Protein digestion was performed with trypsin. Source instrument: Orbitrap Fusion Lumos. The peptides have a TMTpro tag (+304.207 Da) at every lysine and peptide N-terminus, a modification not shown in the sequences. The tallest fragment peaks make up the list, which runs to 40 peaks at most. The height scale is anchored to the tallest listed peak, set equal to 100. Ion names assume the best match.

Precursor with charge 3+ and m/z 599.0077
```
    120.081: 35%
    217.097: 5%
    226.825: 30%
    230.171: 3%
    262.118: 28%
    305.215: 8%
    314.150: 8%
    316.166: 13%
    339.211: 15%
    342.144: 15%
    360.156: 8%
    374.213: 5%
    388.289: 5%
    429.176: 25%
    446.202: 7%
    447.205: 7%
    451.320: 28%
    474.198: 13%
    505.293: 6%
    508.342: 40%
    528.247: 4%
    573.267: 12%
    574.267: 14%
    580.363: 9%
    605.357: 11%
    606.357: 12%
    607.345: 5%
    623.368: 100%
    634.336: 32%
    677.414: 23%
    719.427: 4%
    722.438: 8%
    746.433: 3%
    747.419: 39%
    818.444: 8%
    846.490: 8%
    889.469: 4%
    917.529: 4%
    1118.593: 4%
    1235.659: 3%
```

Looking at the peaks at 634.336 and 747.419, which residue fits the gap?
The gap equals 113.083 and corresponds to leucine or isoleucine (L/I), which has a residue mass of 113.084.

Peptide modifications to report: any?
No, there is none to report.

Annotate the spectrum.
mz,ion
451.320,y(1)
580.363,y(2)
677.414,y(3)
339.211,y(3) 2+
505.293,b(2)
634.336,b(3)
747.419,b(4)
846.490,b(5)
917.529,b(6)
1118.593,b(8)
719.427,a(4)
305.215,cleaved tag

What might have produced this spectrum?
  AEEIVASNPEK 99%

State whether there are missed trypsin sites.
No.

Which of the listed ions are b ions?
b2, b3, b4, b5, b6 and b8.